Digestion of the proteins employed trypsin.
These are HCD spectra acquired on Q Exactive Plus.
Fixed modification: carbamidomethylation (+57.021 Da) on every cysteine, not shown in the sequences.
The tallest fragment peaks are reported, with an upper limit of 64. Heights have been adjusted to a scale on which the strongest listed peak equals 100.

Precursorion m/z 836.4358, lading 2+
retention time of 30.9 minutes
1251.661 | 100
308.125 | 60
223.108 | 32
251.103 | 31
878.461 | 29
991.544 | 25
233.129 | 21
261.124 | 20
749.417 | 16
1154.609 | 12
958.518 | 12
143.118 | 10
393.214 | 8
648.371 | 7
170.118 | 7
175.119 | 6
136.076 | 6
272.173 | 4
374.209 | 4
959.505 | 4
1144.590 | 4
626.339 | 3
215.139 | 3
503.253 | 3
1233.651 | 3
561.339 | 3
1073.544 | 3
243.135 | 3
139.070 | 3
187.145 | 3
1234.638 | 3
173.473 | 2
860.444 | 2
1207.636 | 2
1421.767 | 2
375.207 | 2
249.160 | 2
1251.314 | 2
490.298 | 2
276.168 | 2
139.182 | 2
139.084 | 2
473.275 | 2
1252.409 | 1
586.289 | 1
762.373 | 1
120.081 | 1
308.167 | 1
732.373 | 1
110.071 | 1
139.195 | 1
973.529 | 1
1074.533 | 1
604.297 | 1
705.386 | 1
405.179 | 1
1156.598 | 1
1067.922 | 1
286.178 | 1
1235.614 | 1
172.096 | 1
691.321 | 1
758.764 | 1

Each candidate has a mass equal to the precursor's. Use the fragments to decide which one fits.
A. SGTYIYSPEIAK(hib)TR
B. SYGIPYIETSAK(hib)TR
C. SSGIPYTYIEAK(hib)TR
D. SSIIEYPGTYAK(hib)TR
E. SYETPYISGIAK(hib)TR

B
b and y ions matched: 4 for A, 14 for B, 4 for C, 4 for D and 6 for E.

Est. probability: 0.90
Identified fragments: y_1 +R at 175.119, y_2 +T at 276.168, y_3 +K(hib) at 490.298, y_4 +A at 561.339, y_5 +S at 648.371, y_6 +T at 749.417, y_7 +E at 878.461, y_8 +I at 991.544, y_9 +Y at 1154.609, y_10 +P at 1251.661, y_10^2+ at 626.339, y_12 +GI at 1421.767, b_2 +SY at 251.103, b_3 +G at 308.125, y_3-NH3 at 473.275, y_7-H2O at 860.444, y_8-H2O at 973.529, y_10-H2O at 1233.651, y_10-NH3 at 1234.638, a_2 at 223.108, int. IE-CO at 215.139, int. PY-CO at 233.129, int. IE at 243.135, int. PY at 261.124, int. AK(hib) at 286.178, int. IPY at 374.209, int. PYIE at 503.253, int. PYIET at 604.297, imm(Y) at 136.076